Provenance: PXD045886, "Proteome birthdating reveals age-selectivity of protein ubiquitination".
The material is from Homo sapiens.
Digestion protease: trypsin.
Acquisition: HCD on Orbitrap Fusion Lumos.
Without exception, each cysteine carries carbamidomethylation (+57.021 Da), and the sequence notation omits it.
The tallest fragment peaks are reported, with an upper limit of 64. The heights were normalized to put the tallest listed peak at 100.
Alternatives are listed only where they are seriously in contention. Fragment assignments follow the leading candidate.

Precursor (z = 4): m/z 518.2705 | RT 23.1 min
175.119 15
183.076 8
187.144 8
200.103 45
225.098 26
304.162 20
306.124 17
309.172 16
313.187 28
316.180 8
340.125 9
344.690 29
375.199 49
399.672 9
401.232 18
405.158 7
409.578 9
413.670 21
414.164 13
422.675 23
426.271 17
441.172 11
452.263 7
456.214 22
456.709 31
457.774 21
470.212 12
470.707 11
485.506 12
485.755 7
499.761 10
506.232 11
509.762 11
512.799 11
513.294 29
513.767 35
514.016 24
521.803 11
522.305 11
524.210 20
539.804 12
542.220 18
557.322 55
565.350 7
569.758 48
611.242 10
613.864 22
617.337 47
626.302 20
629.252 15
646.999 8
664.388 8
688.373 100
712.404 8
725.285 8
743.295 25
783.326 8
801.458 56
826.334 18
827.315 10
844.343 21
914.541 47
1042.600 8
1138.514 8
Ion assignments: 175.119 -> y1, 304.162 -> y2, 375.199 -> y3, 617.337 -> y4, 309.172 -> y4 2+, 688.373 -> y5, 344.690 -> y5 2+, 801.458 -> y6, 401.232 -> y6 2+, 914.541 -> y7, 457.774 -> y7 2+, 1042.600 -> y8, 521.803 -> y8 2+, 557.322 -> y9 2+, 613.864 -> y10 2+, 409.578 -> y10 3+, 664.388 -> y11 2+, 225.098 -> b2, 340.125 -> b3, 441.172 -> b4, 542.220 -> b5, 629.252 -> b6, 743.295 -> b7, 844.343 -> b8, 422.675 -> b8 2+, 512.799 -> y8-H2O 2+, 513.294 -> y8-NH3 2+, 712.404 -> y12-H2O 2+, 524.210 -> b5-H2O, 611.242 -> b6-H2O, 306.124 -> b6-H2O 2+, 725.285 -> b7-H2O, 826.334 -> b8-H2O, 827.315 -> b8-NH3, 413.670 -> b8-H2O 2+, 414.164 -> b8-NH3 2+, 470.212 -> b9-H2O 2+, 470.707 -> b9-NH3 2+, 1138.514 -> b11-H2O, 569.758 -> b11-H2O 2+, 626.302 -> b12-H2O 2+, 513.767 -> parent-H2O 4+, 514.016 -> parent-NH3 4+, 200.103 -> int. AQ, 313.187 -> int. LAQ, 426.271 -> int. LAQL, 522.305 -> y8 2+ isotope
Candidate sequences: {"SHDTTSNTLAQLLAK[GG]AER": "99%"}
Elemental formula: C85H144N28O32
Species: Homo sapiens
Order not shown by the fragments: S1-H2